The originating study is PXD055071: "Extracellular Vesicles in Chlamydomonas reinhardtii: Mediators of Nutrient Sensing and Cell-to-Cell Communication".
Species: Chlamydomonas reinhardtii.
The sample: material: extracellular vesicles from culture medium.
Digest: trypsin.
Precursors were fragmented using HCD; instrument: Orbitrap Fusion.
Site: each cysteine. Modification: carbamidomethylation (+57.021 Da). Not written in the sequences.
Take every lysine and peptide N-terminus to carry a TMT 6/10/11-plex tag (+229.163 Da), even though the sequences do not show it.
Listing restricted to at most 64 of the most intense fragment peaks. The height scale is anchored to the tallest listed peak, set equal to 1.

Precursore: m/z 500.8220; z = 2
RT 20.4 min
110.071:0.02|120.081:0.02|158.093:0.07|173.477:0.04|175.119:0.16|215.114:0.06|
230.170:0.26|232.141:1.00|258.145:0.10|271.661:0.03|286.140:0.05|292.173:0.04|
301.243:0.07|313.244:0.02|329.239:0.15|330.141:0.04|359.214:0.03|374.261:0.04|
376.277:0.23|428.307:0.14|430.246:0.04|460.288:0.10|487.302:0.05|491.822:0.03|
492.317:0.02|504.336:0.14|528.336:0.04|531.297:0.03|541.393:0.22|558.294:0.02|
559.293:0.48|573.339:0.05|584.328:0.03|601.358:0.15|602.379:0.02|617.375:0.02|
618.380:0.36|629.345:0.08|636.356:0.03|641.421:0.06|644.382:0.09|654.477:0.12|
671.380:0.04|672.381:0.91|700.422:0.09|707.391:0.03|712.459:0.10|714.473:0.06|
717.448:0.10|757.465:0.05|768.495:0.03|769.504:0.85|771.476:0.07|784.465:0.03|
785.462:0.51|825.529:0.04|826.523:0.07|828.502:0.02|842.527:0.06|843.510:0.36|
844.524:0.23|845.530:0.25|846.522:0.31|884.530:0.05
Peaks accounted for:
232.141	y2
769.504	b5
230.170	intact tag
541.393	b3
175.119	y1
329.239	b1
428.307	b2
654.477	b4
158.093	y1-NH3
826.523	b6
301.243	a1
215.114	y2-NH3
573.339	y5
286.140	internal LDG
330.141	y3-NH3
Peptide matches:
- VVLLDGR	0.95
Chemical formula: C42[13C]4H82N11[15N]O12; Monoisotopic mass: 999.6280 Da; Matched intensity: 37%; Bond coverage: 6 of 6